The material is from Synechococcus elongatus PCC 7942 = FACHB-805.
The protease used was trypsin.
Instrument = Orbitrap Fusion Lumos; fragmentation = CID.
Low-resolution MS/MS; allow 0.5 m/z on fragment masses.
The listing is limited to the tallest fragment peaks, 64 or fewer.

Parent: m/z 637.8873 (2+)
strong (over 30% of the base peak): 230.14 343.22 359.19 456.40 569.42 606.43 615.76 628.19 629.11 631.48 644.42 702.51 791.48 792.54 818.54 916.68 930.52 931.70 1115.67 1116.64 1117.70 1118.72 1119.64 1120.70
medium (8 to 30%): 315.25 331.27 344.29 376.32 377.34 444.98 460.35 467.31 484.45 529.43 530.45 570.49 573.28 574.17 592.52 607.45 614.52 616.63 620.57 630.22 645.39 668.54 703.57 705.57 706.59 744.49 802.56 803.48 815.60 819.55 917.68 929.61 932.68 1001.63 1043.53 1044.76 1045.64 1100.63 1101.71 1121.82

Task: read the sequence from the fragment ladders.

The precursor ion (m/z 637.8873, charge 2+) has a neutral mass of 1273.760 Da.

y-ion series, C-terminus onward, starting at 19.018 (water plus a proton):
y? 484.45: +465.43 = a gap, left open
y? 631.48: +147.03 = F
y? 702.51: +71.03 = A
y? 815.60: +113.09 = L/I
y? 916.68: +101.08 = T
Spacing between the final y ion and MH+: 358.09 = E with the terminal +229.16

Series: b; read from: N-terminus; start: a proton (1.007):
b1 359.19: +358.18 = E with the terminal +229.16
b2 460.35: +101.16 = T
b3 573.28: +112.93 = L/I
b4 644.42: +71.14 = A
b5 791.48: +147.06 = F
b7 1001.63: +210.15 = a gap that may be L/I + P (this step gives no order)
b8 1100.63: +99.00 = V
Whole peptide (MH+, less water) minus the last b ion: 156.13 = R

From these steps alone: [TMT6plex]-ETLAF(210.15 Da)VR. Any L could be I.

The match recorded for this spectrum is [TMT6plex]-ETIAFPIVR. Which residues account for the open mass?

210.15: PI, 210.137 by calculation
Calculated mass 1273.760 Da; observed 1273.760 Da.

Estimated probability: 0.99
Peak annotations:
331.27 → a1
359.19 → b1
460.35 → b2
467.31 → y4-NH3
484.45 → y4
573.28 → b3
631.48 → y5
644.42 → b4
645.39 → b4 M+1
702.51 → y6
703.57 → y6 M+1
791.48 → b5
792.54 → b5 M+1
815.60 → y7
916.68 → y8
917.68 → y8 M+1
1001.63 → b7
1100.63 → b8
1101.71 → b8 M+1